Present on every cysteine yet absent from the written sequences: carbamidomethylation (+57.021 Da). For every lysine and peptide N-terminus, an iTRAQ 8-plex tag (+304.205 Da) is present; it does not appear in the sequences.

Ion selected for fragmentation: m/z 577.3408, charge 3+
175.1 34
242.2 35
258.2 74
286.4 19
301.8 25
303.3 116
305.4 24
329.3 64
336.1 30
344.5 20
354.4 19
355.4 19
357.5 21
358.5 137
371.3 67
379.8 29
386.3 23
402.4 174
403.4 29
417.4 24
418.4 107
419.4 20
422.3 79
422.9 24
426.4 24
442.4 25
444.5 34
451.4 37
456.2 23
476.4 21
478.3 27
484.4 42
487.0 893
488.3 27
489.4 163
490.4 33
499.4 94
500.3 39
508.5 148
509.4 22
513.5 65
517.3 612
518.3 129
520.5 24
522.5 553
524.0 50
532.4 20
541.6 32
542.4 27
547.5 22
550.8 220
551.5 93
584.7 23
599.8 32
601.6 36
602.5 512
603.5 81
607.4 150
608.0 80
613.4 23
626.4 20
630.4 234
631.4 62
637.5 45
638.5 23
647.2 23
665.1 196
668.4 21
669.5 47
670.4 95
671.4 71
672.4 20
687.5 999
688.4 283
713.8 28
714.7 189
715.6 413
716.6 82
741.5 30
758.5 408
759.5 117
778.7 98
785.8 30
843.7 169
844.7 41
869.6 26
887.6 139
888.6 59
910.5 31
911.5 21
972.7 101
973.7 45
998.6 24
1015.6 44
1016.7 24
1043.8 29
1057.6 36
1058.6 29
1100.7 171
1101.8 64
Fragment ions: 687.5 y6+, 487.0 b6++, 517.3 y4+, 522.5 b7++, 602.5 b3+, 715.6 b4+, 758.5 y7+, 688.4 y6+ 13C, 630.4 y5+, 550.8 b8++, 665.1 b10++, 714.7 b11++, 402.4 y3+, 1100.7 b8+, 843.7 b5+, 489.4 b2+, 607.4 b9++, 508.5 y9++, 887.6 y8+, 358.5 b4++, 518.3 y4+ 13C, 759.5 y7+ 13C, 303.3 y2+, 418.4 b1+, 972.7 b6+, 778.7 b12++, 670.4 y6-NH3+, 499.4 y4-H2O+ or y9-H2O++, 716.6 b4+ 13C, 603.5 b3+ 13C, 1101.8 b8+ 13C, 631.4 y5+ 13C, 888.6 y8+ 13C, 973.7 b6+ 13C, 1015.6 y9+, 844.7 b5+ 13C, 444.5 y8++, 490.4 b2+ 13C, 1043.8 b7+, 403.4 y3+ 13C, 379.8 y7++, 1016.7 y9+ 13C, 419.4 b1+ 13C
Match: LALLQEAGLDVQR
Match probability: 99%
Modifications: only the fixed ones | Elemental formula: C69[13C]7H132N21[15N]O23 | Monoisotopic mass: 1729.0041 Da | Mass error: -2.0 ppm | Bonds covered: 12 of 12 | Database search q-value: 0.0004 | Residues whose order the peaks leave open: none

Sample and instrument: The sample comes from Rattus rattus. Conditions of this sample: material: INS-1E insulinoma cells; strain: INS-1E. Protein cleavage by trypsin. Spectra were recorded on LTQ Orbitrap Velos using CID fragmentation. MS2 resolution: low (0.5 m/z tolerance).